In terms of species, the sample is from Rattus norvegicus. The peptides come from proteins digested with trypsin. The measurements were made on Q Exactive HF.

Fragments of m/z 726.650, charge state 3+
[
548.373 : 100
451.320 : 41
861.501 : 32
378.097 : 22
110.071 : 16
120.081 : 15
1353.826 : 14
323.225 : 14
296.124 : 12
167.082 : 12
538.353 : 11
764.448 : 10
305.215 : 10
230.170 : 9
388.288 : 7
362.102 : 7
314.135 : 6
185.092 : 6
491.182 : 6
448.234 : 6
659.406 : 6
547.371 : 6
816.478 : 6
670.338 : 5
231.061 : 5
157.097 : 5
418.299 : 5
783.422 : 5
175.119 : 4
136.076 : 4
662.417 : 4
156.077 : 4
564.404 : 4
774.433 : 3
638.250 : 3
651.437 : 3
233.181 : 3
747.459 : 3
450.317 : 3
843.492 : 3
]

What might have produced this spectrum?
DDM(+15.99)IFEDC(+57.02)GSMPSEPK(+304.21) [confident, 99%]

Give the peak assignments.
451.320	y1
548.373	y2
764.448	y4
861.501	y5
231.061	b2
378.097	b3
491.182	b4
638.250	b5
659.406	y3-H2O
843.492	y5-H2O
157.097	internal PS-CO
167.082	internal PS-H2O
185.092	internal PS
296.124	internal PSE-H2O
314.135	internal PSE
120.081	immonium F
305.215	whole tag

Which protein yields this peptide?
Sodium/potassium-transporting ATPase subunit beta-1 (Atp1b1, P07340), residues 119 to 134.

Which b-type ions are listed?
b2, b3, b4 and b5.

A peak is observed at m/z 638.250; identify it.
m/z 638.250 represents b5, namely the first 5 residues (DDMIF), charge 1+.